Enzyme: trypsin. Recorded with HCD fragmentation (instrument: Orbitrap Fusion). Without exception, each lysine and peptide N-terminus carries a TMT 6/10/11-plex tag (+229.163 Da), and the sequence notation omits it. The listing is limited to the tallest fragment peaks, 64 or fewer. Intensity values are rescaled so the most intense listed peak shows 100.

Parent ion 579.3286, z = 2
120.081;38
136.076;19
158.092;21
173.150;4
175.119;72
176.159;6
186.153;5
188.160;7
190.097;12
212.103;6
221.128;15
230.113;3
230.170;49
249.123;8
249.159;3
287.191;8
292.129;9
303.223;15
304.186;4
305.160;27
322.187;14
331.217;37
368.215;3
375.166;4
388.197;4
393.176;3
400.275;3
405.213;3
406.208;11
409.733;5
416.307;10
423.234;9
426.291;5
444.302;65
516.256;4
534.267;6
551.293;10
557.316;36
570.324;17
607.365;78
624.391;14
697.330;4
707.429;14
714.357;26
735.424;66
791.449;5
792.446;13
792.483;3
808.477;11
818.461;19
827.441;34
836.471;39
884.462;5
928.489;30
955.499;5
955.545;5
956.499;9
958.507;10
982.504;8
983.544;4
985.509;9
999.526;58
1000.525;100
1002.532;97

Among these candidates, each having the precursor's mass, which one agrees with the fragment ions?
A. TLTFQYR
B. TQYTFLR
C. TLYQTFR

Candidate C.

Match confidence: 99%
Identified fragments:
  175.12 y1
  322.19 y2
  423.23 y3
  551.29 y4
  714.36 y5
  827.44 y6
  331.22 b1
  444.30 b2
  607.37 b3
  735.42 b4
  836.47 b5
  983.54 b6
  158.09 y1-NH3
  305.16 y2-NH3
  406.21 y3-NH3
  534.27 y4-NH3
  697.33 y5-NH3
  426.29 b2-H2O
  818.46 b5-H2O
  303.22 a1
  416.31 a2
  707.43 a4
  808.48 a5
  955.55 a6
  570.32 parent-H2O++
  212.10 internal QT-H2O
  221.13 internal TF-CO
  230.11 internal QT
  249.12 internal TF
  292.13 internal YQ
  375.17 internal YQT-H2O
  393.18 internal YQT
  405.21 internal LYQ
  120.08 imm. F
  136.08 imm. Y
  230.17 whole tag